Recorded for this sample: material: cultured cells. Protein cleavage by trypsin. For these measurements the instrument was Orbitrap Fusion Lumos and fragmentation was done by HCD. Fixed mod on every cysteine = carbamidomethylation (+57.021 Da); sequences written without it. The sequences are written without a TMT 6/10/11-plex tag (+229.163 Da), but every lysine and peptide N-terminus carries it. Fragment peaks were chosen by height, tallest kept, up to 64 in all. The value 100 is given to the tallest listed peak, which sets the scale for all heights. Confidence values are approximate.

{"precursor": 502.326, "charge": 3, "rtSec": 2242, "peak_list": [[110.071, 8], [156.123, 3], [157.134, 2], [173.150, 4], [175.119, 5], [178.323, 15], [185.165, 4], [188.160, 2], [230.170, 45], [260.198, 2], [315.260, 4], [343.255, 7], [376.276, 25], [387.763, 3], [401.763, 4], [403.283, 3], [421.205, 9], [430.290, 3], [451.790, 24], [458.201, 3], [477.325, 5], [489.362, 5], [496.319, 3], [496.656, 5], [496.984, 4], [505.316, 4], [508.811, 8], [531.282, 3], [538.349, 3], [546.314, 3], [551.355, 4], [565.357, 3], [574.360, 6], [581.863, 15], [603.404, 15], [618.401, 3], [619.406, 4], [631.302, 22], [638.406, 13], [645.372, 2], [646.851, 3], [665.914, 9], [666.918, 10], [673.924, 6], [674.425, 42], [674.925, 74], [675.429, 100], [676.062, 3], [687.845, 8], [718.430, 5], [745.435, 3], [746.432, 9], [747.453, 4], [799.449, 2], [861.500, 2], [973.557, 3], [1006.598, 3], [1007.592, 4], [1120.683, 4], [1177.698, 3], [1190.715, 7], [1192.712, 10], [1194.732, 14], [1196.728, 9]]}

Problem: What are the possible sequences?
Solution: LSKDNLK - secure

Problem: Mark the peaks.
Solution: cleaved tag at 230.17, a1 at 315.26, b1 at 343.26, y1 at 376.28, b2 at 430.29, b4 2+ at 451.79, y2 at 489.36, prec-H2O 3+ at 496.32, prec-NH3 3+ at 496.66, b5 2+ at 508.81, y5 2+ at 538.35, b6 2+ at 565.36, y6 2+ at 581.86, y3 at 603.40, y4 at 718.43

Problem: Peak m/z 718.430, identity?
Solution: m/z 718.430, ion y4, the last 4 residues (DNLK), charge 1+.

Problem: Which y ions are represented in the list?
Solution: y1, y2, y3, y4, y5 and y6.

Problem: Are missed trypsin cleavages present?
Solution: 1: after K3.